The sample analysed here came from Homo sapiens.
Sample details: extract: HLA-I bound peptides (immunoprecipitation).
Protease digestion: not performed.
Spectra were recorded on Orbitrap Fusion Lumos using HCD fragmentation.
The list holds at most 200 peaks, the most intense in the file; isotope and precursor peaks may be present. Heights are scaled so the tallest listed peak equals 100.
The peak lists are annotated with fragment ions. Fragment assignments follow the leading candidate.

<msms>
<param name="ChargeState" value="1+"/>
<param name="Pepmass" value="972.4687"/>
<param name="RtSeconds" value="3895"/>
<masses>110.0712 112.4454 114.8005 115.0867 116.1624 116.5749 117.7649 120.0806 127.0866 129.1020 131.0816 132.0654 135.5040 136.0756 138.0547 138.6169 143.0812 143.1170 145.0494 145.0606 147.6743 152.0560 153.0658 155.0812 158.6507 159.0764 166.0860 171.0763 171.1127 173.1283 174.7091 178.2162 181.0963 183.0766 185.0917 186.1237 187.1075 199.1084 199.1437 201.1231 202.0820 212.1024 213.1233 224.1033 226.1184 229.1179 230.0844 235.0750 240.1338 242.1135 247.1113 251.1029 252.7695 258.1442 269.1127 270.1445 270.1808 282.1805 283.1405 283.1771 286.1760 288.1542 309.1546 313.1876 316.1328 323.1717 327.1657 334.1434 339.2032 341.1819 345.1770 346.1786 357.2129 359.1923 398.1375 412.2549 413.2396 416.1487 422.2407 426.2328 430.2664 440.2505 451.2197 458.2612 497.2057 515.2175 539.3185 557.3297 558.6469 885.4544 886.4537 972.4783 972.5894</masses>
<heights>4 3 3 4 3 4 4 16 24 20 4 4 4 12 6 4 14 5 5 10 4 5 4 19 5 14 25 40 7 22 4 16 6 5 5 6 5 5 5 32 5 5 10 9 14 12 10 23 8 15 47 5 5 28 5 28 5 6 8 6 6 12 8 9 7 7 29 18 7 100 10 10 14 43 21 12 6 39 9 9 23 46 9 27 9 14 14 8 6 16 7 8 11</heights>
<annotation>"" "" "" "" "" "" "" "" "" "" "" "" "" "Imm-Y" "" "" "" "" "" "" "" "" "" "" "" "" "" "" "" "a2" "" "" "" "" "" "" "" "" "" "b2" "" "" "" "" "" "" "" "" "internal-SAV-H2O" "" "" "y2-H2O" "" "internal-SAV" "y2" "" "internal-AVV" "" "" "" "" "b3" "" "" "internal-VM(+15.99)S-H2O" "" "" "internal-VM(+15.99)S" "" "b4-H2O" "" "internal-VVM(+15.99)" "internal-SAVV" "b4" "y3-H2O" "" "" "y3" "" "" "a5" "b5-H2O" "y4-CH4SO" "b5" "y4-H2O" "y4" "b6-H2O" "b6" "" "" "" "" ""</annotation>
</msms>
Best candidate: SISAVVM(+15.99)SY, 99%
Modified residues: oxidation on M7; Molecular formula: C42H69N9O15S; Monoisotopic mass: 971.4634 Da; Precursor error: -2.0 ppm; Bonds covered: 6 of 8; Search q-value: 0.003; Precursor neutral mass: 971.461 Da; Residues whose order the peaks leave open: S1-I2, S8-Y9